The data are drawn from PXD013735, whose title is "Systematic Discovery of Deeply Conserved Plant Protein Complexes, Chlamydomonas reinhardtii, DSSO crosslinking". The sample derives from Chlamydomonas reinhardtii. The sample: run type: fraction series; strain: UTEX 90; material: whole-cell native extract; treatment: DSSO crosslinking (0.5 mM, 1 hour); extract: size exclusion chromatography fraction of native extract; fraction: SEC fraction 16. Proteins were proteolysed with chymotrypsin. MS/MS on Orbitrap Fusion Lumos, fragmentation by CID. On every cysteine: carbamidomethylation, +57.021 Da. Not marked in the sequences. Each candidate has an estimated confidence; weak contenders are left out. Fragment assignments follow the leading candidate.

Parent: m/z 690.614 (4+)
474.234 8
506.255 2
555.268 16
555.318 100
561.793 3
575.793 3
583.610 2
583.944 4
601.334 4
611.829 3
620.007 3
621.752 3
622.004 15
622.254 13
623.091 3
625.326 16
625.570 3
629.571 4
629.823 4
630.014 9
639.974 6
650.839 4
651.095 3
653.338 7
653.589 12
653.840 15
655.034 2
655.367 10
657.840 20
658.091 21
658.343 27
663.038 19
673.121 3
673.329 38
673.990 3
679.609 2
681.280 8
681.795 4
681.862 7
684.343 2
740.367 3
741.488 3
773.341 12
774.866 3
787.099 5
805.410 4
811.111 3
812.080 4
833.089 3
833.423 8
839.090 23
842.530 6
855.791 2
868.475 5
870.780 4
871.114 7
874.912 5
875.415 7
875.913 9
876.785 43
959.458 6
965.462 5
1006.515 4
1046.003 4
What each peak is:
- 639.974: b21 3+
- 663.038: y20 3+
- 741.488: y7
- 773.341: b9
- 805.410: b26 3+
- 839.090: b27 3+
- 842.530: y8
- 876.785: b28 3+
- 959.458: b21 2+
Top hit: SGDAAAGKDAGDKARAM(ox)ATGVTAKPVTIL 60%
Precursor neutral mass: 2758.427 Da